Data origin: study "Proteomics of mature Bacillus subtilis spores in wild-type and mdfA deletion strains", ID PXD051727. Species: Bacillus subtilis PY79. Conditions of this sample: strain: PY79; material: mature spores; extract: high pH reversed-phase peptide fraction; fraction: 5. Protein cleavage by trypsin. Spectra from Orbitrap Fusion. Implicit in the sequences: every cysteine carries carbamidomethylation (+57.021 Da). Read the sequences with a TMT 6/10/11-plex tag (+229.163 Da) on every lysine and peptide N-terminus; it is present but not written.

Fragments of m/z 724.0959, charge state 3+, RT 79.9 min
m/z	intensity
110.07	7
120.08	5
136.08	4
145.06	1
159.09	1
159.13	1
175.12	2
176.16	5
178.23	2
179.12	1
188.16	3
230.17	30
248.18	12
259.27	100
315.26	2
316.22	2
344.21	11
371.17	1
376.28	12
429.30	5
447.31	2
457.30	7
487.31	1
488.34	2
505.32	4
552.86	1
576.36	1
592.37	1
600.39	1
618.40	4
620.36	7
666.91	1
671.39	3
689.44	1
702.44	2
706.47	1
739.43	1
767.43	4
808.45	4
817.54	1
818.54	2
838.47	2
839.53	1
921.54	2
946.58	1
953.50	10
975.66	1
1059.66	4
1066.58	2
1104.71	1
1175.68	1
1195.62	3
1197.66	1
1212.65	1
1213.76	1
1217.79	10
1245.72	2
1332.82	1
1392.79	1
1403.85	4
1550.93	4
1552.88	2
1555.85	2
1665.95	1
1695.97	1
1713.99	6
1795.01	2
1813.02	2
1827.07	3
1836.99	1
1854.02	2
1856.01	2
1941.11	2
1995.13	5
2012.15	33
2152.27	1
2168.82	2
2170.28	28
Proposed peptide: NIYFADIEKLEK [0.99]
Error: +0.2 ppm; Taxon: Bacillus subtilis
Explained peaks: 120.08: immonium F | 136.08: immonium Y | 230.17: cleaved tag | 316.22: a1 | 344.21: b1 | 376.28: y1 | 429.30: a2 | 457.30: b2 | 487.31: y2-18 | 488.34: y4^2+ | 505.32: y2 | 552.86: y5^2+ | 592.37: a3 | 600.39: y3-18 | 618.40: y3 | 620.36: b3 | 666.91: y7^2+ | 739.43: a4 | 767.43: b4 | 838.47: b5 | 953.50: b6 | 975.66: y4 | 1066.58: b7 | 1104.71: y5 | 1195.62: b8 | 1217.79: y6 | 1332.82: y7 | 1403.85: y8 | 1550.93: y9 | 1552.88: b9 | 1665.95: b10 | 1695.97: y10-18 | 1713.99: y10 | 1795.01: b11 | 1827.07: y11 | 2170.28: p